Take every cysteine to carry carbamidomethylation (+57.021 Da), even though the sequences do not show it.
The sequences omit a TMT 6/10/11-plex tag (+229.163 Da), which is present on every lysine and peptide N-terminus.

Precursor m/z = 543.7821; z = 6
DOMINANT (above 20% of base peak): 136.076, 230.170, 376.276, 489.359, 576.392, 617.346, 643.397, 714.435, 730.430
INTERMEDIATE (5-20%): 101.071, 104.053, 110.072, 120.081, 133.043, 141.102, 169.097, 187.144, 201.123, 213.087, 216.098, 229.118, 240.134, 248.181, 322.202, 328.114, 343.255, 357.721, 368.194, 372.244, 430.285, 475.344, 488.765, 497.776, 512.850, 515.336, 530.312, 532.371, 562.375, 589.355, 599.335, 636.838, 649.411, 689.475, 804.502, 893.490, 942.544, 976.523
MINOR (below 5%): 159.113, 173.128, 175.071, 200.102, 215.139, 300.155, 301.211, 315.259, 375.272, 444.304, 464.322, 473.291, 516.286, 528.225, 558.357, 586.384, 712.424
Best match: AATGSLYTMSSQLTLPAAQCPDDSSVK
Assignment confidence: 0.90
Modified residues: only the fixed ones
Precursor mass error: +3.9 ppm
Matched intensity: 61%
Bond coverage: 12 of 26
Order taken from the database: T8-C20, P21-D23
Ion assignments:
ion	m/z
y1	376.28
immonium Y	136.08
intact tag	230.17
b5	617.35
b6	730.43
y2	475.34
immonium Q	101.07
b5-18	599.34
int. PDD	328.11
b4	530.31
int. PA	169.10
y3	562.38
int. PAAQ	368.19
int. PAA	240.13
int. SL	201.12
b2	372.24
y7	976.52
int. PD	213.09
immonium C(cam)	133.04
y7^2	488.77
int. PA-28	141.10
y4	649.41
int. SQ	216.10
immonium M	104.05
b7	893.49
int. LT-28	187.14
int. PAAQC	528.23
b6-18	712.42
int. AQ	200.10
b1	301.21
int. SL-28	173.13
b3	473.29
int. SS	175.07
int. LT	215.14
Probably mixed in: LTAQALDLSLK (3+, m/z 544.34): b2 444.30, y2 489.36, b3 515.34, y3 576.39, b4 643.40, y4 689.48, b5 714.44, y5 804.50, b7 942.54

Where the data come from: The biological source of the sample is Canis lupus familiaris. Recorded for this sample: material: blood plasma. Cleavage enzyme: trypsin. Mass spectrometer used: Q Exactive Plus.